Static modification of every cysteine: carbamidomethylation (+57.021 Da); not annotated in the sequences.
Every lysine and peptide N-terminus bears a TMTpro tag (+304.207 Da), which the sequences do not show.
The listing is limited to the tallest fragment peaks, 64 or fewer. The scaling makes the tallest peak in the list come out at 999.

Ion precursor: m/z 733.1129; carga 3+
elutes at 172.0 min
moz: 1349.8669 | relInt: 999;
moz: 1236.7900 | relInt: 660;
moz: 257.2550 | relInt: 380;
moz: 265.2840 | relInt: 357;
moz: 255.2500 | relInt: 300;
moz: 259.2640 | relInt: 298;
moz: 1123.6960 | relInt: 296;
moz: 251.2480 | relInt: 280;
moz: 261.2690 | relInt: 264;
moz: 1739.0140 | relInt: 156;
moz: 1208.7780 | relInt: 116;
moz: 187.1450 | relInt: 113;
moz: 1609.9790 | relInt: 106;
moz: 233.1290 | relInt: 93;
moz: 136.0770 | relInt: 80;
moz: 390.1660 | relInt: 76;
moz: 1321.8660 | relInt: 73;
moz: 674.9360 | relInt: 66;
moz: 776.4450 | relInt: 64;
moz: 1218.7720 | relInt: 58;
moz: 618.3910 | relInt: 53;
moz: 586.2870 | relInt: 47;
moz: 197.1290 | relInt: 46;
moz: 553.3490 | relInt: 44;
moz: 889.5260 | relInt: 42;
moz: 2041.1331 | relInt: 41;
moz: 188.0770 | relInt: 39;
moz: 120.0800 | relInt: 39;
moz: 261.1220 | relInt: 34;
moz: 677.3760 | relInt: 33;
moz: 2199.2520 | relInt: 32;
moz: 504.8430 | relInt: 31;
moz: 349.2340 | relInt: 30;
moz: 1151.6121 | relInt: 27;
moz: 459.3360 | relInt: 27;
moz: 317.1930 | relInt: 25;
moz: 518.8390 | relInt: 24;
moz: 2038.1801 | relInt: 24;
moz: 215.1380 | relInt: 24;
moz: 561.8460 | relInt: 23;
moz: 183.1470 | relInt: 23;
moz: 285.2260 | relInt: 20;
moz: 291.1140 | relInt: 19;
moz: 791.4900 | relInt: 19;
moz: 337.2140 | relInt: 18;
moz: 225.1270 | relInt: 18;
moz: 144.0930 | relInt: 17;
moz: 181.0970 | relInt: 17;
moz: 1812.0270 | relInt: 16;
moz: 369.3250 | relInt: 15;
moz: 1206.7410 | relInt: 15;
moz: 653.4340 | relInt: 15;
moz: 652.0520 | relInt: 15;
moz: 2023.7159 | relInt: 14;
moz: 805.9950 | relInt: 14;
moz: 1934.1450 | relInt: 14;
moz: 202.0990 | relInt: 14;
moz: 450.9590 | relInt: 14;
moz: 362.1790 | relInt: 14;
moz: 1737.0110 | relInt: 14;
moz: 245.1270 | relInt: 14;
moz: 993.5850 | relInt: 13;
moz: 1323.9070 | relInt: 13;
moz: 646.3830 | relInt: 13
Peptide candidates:
1. KGELSIIPYEITLL (prob. 0.45)
Peak annotations: [(1349.8669, "b7"), (1236.7900, "b6"), (1123.6960, "b5"), (1739.0140, "b10"), (187.1450, "internal IT-CO"), (1609.9790, "b9"), (233.1290, "internal PY-CO"), (136.0770, "imm Y"), (390.1660, "internal PYE"), (1321.8660, "a7"), (1218.7720, "b6-H2O"), (197.1290, "internal IT-H2O"), (553.3490, "b5-H2O++"), (261.1220, "internal PY"), (518.8390, "b4++"), (215.1380, "internal IT")]

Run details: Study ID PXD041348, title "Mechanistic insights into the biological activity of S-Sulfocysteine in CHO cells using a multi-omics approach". The sample was taken from Cricetulus griseus. Conditions of this sample: run type: fraction series; strain: CHO-K1 GS; material: cells; extract: tryptic peptides, high pH reversed-phase fraction; fraction: fraction 3. Digestion of the proteins employed trypsin. The measurements were made on timsTOF Pro.